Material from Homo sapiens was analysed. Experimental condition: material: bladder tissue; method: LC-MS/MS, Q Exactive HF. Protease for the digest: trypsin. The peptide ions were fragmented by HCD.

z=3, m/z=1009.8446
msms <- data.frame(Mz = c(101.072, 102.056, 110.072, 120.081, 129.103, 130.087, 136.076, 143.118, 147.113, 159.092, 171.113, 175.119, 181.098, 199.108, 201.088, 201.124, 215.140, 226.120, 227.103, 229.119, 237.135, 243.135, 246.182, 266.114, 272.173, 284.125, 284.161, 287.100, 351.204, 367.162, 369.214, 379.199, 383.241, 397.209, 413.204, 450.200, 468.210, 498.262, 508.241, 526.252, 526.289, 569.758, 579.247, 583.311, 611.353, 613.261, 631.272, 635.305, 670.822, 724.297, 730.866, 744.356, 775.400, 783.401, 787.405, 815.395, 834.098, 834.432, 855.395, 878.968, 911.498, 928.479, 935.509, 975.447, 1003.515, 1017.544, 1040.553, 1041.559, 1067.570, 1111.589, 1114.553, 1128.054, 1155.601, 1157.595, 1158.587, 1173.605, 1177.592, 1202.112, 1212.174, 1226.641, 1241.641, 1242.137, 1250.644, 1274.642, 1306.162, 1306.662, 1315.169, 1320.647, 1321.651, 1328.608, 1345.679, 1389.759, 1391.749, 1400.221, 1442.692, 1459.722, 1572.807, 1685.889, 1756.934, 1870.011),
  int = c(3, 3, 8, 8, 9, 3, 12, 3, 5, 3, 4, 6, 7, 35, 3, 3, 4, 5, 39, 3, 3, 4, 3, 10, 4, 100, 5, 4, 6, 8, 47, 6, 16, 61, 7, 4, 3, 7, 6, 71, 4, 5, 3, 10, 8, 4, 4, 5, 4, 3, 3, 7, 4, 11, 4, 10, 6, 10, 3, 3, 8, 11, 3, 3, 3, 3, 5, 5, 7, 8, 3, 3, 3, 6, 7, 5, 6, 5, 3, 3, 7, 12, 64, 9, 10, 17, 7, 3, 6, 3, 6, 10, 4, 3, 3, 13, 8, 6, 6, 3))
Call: (+42.01)-DAGIEPGPDTYLALLNAYAEKGDIDHVK
Match confidence: fairly confident
Mods: acetylation on the N-terminus; Theoretical neutral mass: 3026.4873 Da; Share of listed intensity explained: 50%; Protein's organism: Homo sapiens; Measured neutral mass: 3026.512 Da
Ion assignments: 102.056 -> immonium E | 110.072 -> immonium H | 129.103 -> y1-H2O | 130.087 -> y1-NH3 | 136.076 -> immonium Y | 147.113 -> y1 | 201.088 -> a2 | 246.182 -> y2 | 266.114 -> EPG-H2O internal | 284.125 -> EPG internal | 367.162 -> PGPD internal | 383.241 -> y3 | 397.209 -> GIEP internal | 468.210 -> PGPDT internal | 611.353 -> y5 | 631.272 -> PGPDTY internal | 783.401 -> y7 | 878.968 -> y16²⁺ | 911.498 -> y8 | 935.509 -> y17²⁺ | 1067.570 -> y19²⁺ | 1114.553 -> b21-NH3²⁺ | 1173.605 -> y21²⁺ | 1202.112 -> y22²⁺ | 1241.641 -> y23-H2O²⁺ | 1242.137 -> y23-NH3²⁺ | 1250.644 -> y23²⁺ | 1274.642 -> y11 | 1306.162 -> y24-H2O²⁺ | 1306.662 -> y24-NH3²⁺ | 1315.169 -> y24²⁺ | 1345.679 -> y12 | 1400.221 -> y26²⁺ | 1442.692 -> y13-NH3 | 1459.722 -> y13 | 1572.807 -> y14 | 1685.889 -> y15 | 1756.934 -> y16 | 1870.011 -> y17